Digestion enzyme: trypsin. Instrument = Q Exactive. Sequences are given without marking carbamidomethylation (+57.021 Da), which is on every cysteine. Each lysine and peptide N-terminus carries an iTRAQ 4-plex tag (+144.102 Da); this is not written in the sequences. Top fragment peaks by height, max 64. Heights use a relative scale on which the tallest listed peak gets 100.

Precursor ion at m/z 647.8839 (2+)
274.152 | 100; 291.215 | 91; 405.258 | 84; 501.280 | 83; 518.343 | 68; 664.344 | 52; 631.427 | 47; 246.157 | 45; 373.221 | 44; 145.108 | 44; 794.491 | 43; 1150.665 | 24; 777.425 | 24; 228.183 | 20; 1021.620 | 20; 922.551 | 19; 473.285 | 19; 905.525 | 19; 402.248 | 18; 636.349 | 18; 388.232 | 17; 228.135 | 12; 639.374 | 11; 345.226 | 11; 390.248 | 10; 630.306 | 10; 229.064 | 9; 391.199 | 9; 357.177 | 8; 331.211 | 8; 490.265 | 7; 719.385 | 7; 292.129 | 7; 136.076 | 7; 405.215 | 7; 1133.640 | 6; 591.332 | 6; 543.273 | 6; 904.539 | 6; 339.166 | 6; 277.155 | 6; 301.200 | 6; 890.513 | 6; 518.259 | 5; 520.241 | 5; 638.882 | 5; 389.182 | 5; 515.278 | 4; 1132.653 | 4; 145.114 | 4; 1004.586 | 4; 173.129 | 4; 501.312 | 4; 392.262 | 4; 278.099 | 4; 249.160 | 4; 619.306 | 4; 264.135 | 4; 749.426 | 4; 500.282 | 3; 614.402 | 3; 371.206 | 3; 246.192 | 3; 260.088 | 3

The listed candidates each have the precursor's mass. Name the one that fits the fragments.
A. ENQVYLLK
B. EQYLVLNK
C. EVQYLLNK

Best fit: C

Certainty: high
Ion assignments: 291.215: y1, 405.258: y2, 518.343: y3, 631.427: y4, 794.491: y5, 922.551: y6, 1021.620: y7, 274.152: b1, 373.221: b2, 501.280: b3, 664.344: b4, 777.425: b5, 890.513: b6, 388.232: y2-NH3, 501.312: y3-NH3, 614.402: y4-NH3, 905.525: y6-NH3, 1004.586: y7-NH3, 246.157: a1, 345.226: a2, 473.285: a3, 636.349: a4, 638.882: prec-H2O^2, 639.374: prec-NH3^2, 228.135: int VQ, 249.160: int YL-CO, 264.135: int QY-CO, 277.155: int YL, 292.129: int QY, 391.199: int VQY, 405.215: int QYL, 136.076: Y immonium, 145.108: cleaved tag